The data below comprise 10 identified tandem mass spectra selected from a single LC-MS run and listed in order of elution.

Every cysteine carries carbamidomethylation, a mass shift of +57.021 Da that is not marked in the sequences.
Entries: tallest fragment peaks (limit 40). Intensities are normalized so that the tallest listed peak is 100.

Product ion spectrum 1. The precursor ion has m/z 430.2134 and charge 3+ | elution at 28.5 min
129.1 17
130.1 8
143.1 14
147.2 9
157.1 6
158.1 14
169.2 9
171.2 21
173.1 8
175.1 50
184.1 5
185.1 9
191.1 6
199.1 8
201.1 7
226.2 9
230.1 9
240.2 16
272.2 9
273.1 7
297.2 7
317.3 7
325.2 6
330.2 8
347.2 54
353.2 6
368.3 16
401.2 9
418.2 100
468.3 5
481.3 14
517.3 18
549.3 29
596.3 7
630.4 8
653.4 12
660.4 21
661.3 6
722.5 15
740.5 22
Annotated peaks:
157.1 → y(1)-H2O
158.1 → y(1)-NH3
175.1 → y(1)
226.2 → b(2)
272.2 → y(2)-H2O
297.2 → b(3)
347.2 → y(3)
368.3 → b(4)
401.2 → y(4)-NH3
418.2 → y(4)
481.3 → b(5)
549.3 → y(5)
596.3 → b(6)
653.4 → b(7)
740.5 → b(8)
Match: KPAALDGSMAGDR
Confidence: 99%
Calculated monoisotopic mass: 1287.6241 Da | Explained intensity: 58% | Residues the ladder does not order: K1-P2, G11-D12

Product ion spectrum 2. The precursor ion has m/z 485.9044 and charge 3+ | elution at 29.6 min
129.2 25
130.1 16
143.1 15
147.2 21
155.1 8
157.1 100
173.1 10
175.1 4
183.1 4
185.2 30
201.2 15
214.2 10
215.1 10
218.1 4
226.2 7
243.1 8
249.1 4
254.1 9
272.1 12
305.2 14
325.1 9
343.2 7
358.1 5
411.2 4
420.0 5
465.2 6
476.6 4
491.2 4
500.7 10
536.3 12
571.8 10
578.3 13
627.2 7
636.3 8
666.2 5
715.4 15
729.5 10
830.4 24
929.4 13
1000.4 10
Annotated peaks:
129.2 → y(1)-H2O
147.2 → y(1)
157.1 → a(2)
185.2 → b(2)
201.2 → y(2)-NH3
218.1 → y(2)
305.2 → y(3)
465.2 → y(9) 2+
491.2 → y(5)
500.7 → y(10) 2+
536.3 → y(11) 2+
571.8 → y(12) 2+
578.3 → y(6)
627.2 → y(13)-H2O 2+
636.3 → y(13) 2+
715.4 → y(7)
830.4 → y(8)
929.4 → y(9)
1000.4 → y(10)
Match: ALEAAAVDHSADSAK
Confidence: 99%
Calculated monoisotopic mass: 1454.7001 Da | Explained intensity: 68% | Residues the ladder does not order: A1-L2, A11-D12

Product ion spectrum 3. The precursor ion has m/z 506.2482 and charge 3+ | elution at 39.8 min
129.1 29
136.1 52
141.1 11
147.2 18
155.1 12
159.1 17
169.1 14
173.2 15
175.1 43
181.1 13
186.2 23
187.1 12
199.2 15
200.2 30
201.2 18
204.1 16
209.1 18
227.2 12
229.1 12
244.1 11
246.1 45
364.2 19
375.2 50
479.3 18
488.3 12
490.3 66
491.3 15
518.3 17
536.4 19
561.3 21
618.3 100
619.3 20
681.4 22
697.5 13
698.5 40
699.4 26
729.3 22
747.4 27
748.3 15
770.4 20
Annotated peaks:
136.1 → Imm-Y
175.1 → y(1)
199.2 → a(2)
209.1 → b(2)-H2O
227.2 → b(2)
229.1 → y(2)-NH3
246.1 → y(2)
364.2 → b(3)
375.2 → y(3)
490.3 → y(4)
518.3 → b(5)-H2O
536.4 → b(5)
561.3 → y(5)
618.3 → y(6)
619.3 → y(6) isotope
681.4 → b(6)-H2O
729.3 → y(7)-H2O
747.4 → y(7)
748.3 → y(7) isotope
770.4 → b(7)
Match: LLHATYAEGADEAR
Confidence: 99%
Calculated monoisotopic mass: 1515.7318 Da | Explained intensity: 63% | Residues the ladder does not order: A4-T5, Y6-A7

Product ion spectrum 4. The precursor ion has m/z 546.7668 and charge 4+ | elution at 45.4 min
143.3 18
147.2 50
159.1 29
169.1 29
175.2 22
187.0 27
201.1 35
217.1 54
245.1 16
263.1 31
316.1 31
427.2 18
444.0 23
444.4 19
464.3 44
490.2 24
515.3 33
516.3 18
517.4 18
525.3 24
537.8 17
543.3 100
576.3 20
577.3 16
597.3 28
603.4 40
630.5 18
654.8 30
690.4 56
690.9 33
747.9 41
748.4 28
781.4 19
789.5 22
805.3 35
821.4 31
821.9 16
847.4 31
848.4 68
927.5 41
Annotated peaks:
147.2 → y(1)
169.1 → b(2)-NH3
427.2 → b(4)-NH3
444.4 → b(4)
464.3 → y(8) 2+
525.3 → b(5)-H2O
543.3 → b(5)
577.3 → y(5)
597.3 → y(10) 2+
654.8 → y(11) 2+
690.4 → b(6) or y(12) 2+
747.9 → y(13) 2+
805.3 → b(7)
821.4 → y(14) 2+
927.5 → y(8)
Match: KGEEVFDADEHPRPTSLEK
Confidence: 99%
Calculated monoisotopic mass: 2183.0495 Da | Explained intensity: 45% | Residues the ladder does not order: K1-E4, E10-H11, P12-P14, T15-E18

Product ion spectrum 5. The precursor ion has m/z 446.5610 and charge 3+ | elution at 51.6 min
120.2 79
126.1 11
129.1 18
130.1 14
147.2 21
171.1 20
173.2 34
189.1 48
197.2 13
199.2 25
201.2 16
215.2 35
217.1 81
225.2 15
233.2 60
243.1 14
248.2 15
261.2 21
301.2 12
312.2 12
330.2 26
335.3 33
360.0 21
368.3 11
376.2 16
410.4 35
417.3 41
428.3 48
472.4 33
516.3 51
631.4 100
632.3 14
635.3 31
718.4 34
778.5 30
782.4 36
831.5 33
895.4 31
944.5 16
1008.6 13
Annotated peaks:
129.1 → y(1)-H2O
147.2 → y(1)
173.2 → a(2)
201.2 → b(2)
248.2 → y(2)
312.2 → b(3)-H2O
330.2 → b(3)
335.3 → y(3)
472.4 → y(4)
635.3 → y(5)
782.4 → y(6)
895.4 → y(7)
1008.6 → y(8)
Match: LSELLM(+15.99)YHSTK
Confidence: 99%
Calculated monoisotopic mass: 1336.6697 Da | Explained intensity: 26% | Residues the ladder does not order: L1-S2

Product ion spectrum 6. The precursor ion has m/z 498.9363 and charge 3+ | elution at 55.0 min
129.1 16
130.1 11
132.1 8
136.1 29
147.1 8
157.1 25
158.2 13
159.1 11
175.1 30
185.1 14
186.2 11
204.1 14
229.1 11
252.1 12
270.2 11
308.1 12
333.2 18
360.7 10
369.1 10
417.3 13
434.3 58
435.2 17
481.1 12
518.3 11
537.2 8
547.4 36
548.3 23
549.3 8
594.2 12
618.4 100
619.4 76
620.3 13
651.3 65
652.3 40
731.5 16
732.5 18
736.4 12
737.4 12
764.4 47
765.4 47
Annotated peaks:
157.1 → y(1)-H2O
175.1 → y(1)
229.1 → y(2)-NH3
308.1 → b(3)
333.2 → y(3)
417.3 → y(4)-NH3
434.3 → y(4)
435.2 → y(4) isotope
537.2 → b(5) or y(10) 2+
547.4 → y(5)
594.2 → y(11) 2+
618.4 → y(6)
651.3 → b(6)
731.5 → y(7)
764.4 → b(7)
Match: AVHNDNIIAITSAR
Confidence: 99%
Calculated monoisotopic mass: 1493.7950 Da | Explained intensity: 51% | Residues the ladder does not order: A1-H3, N4-N6, S12-A13

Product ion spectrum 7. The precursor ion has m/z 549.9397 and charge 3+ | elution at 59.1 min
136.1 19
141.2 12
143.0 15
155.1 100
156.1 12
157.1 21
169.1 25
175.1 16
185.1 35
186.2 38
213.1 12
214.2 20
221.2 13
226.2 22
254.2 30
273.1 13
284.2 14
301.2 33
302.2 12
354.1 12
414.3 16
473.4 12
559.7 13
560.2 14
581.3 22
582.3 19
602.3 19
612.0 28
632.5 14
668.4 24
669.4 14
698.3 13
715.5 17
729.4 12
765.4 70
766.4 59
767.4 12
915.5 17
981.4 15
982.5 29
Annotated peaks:
136.1 → Imm-Y
155.1 → b(2)
157.1 → y(1)-H2O
175.1 → y(1)
226.2 → a(3)
254.2 → b(3)
560.2 → y(10) 2+
581.3 → y(5)
668.4 → y(6)
669.4 → y(6) isotope
765.4 → y(7)
981.4 → y(9)
Match: GPVLYHTDPSGTFTR
Confidence: 99%
Calculated monoisotopic mass: 1646.8053 Da | Explained intensity: 40% | Residues the ladder does not order: G1-P2, L4-Y5, T7-D8, G11-T14

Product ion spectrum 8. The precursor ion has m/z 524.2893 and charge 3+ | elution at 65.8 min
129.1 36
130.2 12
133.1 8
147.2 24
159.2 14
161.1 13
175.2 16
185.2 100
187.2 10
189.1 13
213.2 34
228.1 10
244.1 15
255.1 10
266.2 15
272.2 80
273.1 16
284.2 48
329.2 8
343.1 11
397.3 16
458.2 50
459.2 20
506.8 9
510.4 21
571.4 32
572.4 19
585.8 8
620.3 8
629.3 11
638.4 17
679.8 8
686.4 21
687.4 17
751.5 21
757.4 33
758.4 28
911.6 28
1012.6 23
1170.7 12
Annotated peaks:
129.1 → y(1)-H2O
147.2 → y(1)
185.2 → a(2)
213.2 → b(2)
266.2 → y(2)-H2O
284.2 → y(2)
397.3 → y(3)
458.2 → b(5)
459.2 → b(5) isotope
506.8 → y(8) 2+
510.4 → y(4)
585.8 → y(10) 2+
629.3 → y(11) 2+
638.4 → y(5)
679.8 → y(12) 2+
751.5 → y(6)
911.6 → y(7)
1012.6 → y(8)
1170.7 → y(10)
Match: VLTSGTTCLQLIHK
Confidence: 99%
Calculated monoisotopic mass: 1569.8549 Da | Explained intensity: 56% | Residues the ladder does not order: V1-L2

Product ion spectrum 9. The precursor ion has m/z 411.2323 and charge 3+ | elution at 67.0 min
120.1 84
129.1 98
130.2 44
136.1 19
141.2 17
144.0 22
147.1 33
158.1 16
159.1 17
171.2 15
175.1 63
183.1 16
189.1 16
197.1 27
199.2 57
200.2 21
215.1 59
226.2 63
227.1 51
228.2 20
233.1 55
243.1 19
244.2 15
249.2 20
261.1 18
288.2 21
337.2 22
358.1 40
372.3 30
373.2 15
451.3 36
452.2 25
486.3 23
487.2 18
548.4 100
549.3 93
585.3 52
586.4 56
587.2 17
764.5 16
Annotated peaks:
136.1 → Imm-Y
158.1 → y(1)-NH3
175.1 → y(1)
226.2 → b(2)
288.2 → y(2)
337.2 → b(3)-H2O
451.3 → y(3)
486.3 → b(4)
548.4 → y(4)
585.3 → b(5)
Match: KPEMVVPYLR
Confidence: 99%
Calculated monoisotopic mass: 1230.6795 Da | Explained intensity: 29% | Residues the ladder does not order: K1-P2, E3-M4

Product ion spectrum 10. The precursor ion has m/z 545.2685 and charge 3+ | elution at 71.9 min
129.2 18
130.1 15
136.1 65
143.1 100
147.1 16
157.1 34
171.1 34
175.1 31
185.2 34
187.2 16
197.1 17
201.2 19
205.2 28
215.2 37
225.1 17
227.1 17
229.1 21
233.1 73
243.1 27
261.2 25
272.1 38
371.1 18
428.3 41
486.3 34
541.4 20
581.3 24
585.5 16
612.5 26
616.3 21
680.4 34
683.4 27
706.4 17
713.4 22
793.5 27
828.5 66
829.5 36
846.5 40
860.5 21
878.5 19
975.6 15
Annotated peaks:
143.1 → a(2)
157.1 → y(1)-H2O
171.1 → b(2)
175.1 → y(1)
272.1 → b(3)
581.3 → y(5)
616.3 → y(11) 2+
680.4 → y(6)
793.5 → y(7)
Match: AVTMEGDHLVFGTTR
Confidence: 99%
Calculated monoisotopic mass: 1632.7930 Da | Explained intensity: 28% | Residues the ladder does not order: A1-V2, E5-H8, F11-T14

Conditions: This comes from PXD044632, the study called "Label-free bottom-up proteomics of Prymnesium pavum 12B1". Sample from Prymnesium parvum. The sample: strain: 12B1; material: lyophilized cell pellet; extract: tryptic peptides (urea/SDS lysate). Protease: trypsin. Spectra were recorded on Orbitrap Fusion using HCD fragmentation. Low-resolution MS/MS; allow 0.5 m/z on fragment masses.